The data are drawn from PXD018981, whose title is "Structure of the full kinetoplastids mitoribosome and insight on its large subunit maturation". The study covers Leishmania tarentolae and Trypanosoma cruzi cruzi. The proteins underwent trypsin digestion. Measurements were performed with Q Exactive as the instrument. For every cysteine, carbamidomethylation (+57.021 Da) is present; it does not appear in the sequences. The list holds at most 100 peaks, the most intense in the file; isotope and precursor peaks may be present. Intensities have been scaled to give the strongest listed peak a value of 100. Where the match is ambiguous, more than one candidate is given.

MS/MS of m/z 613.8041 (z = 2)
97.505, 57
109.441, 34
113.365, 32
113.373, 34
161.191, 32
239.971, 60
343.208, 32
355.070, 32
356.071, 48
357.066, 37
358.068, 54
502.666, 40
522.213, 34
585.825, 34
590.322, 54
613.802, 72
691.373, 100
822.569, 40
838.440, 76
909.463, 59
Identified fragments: 590.322 is y5, 691.373 is y6 +T, 838.440 is y7 +F, 909.463 is y8 +A, 613.802 is parent^2+
Proposed peptide: TSEAFTGETKR (probable)
Modified residues: none; Theoretical neutral mass: 1225.5939 Da; Mass error: -0.2 ppm; Intensity explained: 38%; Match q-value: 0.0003; Measured neutral mass: 1225.594 Da; Order not fixed by the main ion series: T1-E3, G7-R11